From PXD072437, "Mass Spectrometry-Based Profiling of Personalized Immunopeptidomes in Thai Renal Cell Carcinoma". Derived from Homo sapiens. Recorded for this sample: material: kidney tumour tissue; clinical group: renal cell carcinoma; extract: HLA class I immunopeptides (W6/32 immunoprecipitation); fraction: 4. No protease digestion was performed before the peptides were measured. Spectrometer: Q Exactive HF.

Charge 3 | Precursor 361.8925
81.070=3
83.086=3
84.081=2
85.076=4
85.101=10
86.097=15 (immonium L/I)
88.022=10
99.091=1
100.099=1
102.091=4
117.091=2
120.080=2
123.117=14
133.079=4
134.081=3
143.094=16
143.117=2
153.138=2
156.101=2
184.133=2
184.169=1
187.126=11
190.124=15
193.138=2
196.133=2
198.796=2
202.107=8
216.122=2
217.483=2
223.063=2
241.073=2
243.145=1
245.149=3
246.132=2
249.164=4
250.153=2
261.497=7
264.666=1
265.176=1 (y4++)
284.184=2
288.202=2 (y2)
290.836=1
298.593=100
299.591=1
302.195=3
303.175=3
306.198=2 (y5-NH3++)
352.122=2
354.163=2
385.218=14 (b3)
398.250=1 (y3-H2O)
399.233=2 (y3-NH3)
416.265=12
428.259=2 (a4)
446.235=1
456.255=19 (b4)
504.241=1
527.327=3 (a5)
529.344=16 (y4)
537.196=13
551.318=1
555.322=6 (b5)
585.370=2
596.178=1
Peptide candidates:
#1 RLDAVLQRI (confident)
Precursor mass error: -0.3 ppm | Explained intensity: 21% | Source protein: Protein PML (PML, P29590) | Species: Homo sapiens | Neutral mass: 1082.656 Da | Order not shown by the fragments: R1-D3, L6-Q7, R8-I9